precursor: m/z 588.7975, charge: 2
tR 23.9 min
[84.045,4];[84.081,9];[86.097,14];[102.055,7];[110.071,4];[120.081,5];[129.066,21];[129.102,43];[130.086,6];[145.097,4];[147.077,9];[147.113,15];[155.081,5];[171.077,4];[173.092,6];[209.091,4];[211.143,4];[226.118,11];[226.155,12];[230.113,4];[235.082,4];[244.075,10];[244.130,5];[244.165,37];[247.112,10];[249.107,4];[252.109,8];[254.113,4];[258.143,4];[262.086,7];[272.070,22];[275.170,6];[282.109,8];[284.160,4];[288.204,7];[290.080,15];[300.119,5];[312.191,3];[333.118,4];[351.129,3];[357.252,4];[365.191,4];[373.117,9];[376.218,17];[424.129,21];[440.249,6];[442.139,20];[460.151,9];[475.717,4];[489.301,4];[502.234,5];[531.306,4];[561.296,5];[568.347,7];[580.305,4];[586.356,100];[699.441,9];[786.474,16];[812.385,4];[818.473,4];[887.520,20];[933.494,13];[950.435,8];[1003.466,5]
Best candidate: EC[+57.0215]TSIPLTQK, 0.99
Chemical formula: C49H85N13O18S
Mass error: -4.4 ppm
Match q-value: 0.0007
Source protein: Uncharacterized protein (PSYICH_LOCUS14928, A0A9P0GMS7)
Species: Psylliodes chrysocephalus
Peak annotations: 147.113 is y1; 275.170 is y2; 376.218 is y3; 489.301 is y4; 586.356 is y5; 699.441 is y6; 786.474 is y7; 887.520 is y8; 290.080 is b2; 129.102 is y1-H2O; 130.086 is y1-NH3; 258.143 is y2-NH3; 568.347 is y5-H2O; 272.070 is b2-H2O; 373.117 is b3-H2O; 460.151 is b4-H2O; 102.055 is a1; 262.086 is a2; 211.143 is IP internal; 230.113 is TQ internal; 312.191 is PLT internal; 440.249 is PLTQ internal; 84.045 is E-H2O immonium; 84.081 is K-NH3 immonium; 86.097 is L/I immonium

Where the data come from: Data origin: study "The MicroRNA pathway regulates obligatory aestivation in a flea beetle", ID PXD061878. The sample is from Psylliodes chrysocephalus. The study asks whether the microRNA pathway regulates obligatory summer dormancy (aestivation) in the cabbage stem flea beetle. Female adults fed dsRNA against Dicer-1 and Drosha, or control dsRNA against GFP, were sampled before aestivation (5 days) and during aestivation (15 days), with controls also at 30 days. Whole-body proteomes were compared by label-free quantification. The sample: material: whole body, adult females (pool of 4). The digestion used trypsin. Instrument = Q Exactive; fragmentation = HCD.